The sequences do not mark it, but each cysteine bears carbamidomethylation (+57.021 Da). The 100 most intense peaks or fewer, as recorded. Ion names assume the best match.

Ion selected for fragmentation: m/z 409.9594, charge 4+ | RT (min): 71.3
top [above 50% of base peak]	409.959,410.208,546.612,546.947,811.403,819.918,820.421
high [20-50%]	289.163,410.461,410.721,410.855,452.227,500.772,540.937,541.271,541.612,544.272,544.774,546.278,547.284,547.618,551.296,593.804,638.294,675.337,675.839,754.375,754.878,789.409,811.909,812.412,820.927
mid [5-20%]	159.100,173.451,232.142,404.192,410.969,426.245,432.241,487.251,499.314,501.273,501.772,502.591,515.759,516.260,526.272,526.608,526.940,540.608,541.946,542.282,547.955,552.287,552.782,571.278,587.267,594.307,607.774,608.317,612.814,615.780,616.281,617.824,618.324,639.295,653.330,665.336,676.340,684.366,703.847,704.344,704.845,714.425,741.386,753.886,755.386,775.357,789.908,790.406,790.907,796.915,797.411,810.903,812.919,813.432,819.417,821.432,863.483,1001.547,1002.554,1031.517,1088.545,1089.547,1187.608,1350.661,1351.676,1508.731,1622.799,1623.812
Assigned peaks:
z2 232.142
c2 289.163
z4 404.192
parent^4 409.959
parent^4 isotope 410.208
parent^4 2nd isotope 410.461
c8^2 432.241
c3 452.227
z9^2 487.251
c9^2 500.772
c9^2 isotope 501.273
c9^2 2nd isotope 501.772
z14^3 502.591
z10^2 515.759
z10^2 isotope 516.260
parent^3 546.278
c4 551.296
z12^2 593.804
z12^2 isotope 594.307
c5 608.317
c11^2 617.824
c11^2 isotope 618.324
z6 638.294
z6 isotope 639.295
c6 665.336
c12^2 675.337
c12^2 isotope 675.839
c12^2 2nd isotope 676.340
c13^2 703.847
c13^2 isotope 704.344
c13^2 2nd isotope 704.845
c14^2 754.375
c14^2 isotope 754.878
c14^2 2nd isotope 755.386
z7 775.357
c8 863.483
z10+H 1031.517
z11+H 1088.545
z11+H isotope 1089.547
z12+H 1187.608
Peptide call: DRYVGGVVHSFDGTK, probability 0.99
Modified residues: none; Intensity explained: 40%; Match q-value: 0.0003; Observed mass: 1635.808 Da

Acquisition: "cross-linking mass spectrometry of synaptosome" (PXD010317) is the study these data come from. The sample comes from Mus musculus. Recorded for this sample: run type: fraction series; strain: C57BL/6; material: cerebellum; extract: synaptosome fraction; treatment: DSSO cross-linking; fraction: SCX fraction 19. The sample was digested using trypsin. Setup: LTQ Orbitrap Elite, ETD.